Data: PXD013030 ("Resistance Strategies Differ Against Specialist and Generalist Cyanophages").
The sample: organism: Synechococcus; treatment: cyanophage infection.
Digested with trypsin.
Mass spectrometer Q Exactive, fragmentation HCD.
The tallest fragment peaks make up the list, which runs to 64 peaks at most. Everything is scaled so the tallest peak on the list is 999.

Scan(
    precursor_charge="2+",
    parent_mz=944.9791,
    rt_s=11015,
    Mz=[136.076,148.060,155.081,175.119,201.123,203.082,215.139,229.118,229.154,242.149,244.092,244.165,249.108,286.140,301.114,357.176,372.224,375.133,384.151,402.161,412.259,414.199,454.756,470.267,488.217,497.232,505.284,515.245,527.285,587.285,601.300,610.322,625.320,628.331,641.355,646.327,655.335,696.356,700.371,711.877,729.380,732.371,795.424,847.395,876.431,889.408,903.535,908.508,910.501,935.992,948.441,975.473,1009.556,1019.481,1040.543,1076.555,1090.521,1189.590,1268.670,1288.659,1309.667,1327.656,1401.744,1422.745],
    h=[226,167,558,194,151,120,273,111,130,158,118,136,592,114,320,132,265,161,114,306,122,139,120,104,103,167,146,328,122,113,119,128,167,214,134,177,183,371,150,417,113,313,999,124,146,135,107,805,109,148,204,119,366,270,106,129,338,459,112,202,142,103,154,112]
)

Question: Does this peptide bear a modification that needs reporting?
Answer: No reportable modification.

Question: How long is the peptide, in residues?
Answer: Its length is 19 residues.

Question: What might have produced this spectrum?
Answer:
- MDGAILVVAATDGAMPQTK - very strong, 99%

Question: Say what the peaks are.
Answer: y7 (732.37); y8 +D (847.40); y9 +T (948.44); y10 +A (1019.48); y11 +A (1090.52); y12 +V (1189.59); y13 +V (1288.66); y14 +L (1401.74); b4 (375.13); b5 +I (488.22); b6 +L (601.30); b7 +V (700.37); y5-17 (587.29); internal GAI (242.15); internal DGA (244.09); internal DGAI (357.18)

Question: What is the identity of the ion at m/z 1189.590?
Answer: m/z 1189.590: y12, the last 12 residues (VAATDGAMPQTK), charge 1+.

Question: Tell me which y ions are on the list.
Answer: y7, y8, y9, y10, y11, y12, y13 and y14.

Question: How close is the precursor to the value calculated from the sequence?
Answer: From the calculated m/z, 944.9790, an error of +0.1 ppm follows.